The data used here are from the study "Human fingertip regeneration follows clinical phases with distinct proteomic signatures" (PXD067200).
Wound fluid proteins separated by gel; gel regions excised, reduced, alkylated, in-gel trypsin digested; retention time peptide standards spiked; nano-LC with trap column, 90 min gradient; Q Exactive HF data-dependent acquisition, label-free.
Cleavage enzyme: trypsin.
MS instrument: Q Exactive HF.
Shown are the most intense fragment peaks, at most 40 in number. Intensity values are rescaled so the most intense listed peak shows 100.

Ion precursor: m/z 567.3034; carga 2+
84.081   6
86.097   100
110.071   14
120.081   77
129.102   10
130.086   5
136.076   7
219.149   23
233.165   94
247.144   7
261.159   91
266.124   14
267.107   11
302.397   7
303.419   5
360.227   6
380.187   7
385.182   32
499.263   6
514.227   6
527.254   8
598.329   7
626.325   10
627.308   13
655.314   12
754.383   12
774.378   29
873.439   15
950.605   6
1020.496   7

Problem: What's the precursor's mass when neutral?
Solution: It is 1132.592 Da, since (m/z − 1.00728) × 2 gives that value.

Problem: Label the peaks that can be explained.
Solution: 86.097 imm L/I; 110.071 imm H; 120.081 imm F; 219.149 FV-CO internal; 233.165 a2; 247.144 FV internal; 261.159 b2; 266.124 HQ internal; 267.107 EH internal; 360.227 b3; 385.182 y3; 499.263 b8-NH3(2+); 514.227 y4; 627.308 y5; 774.378 y6; 873.439 y7

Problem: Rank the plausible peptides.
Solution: IFVFLEHQT
Estimated confidence: very high
Other candidates: -

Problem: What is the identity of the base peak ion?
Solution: m/z 86.097: imm L/I, the immonium ion of leucine or isoleucine.

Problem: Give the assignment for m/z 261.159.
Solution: m/z 261.159 represents b2, namely the first 2 residues (IF), charge 1+.

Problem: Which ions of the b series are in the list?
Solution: b2 and b3.

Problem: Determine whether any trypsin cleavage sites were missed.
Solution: No missed sites.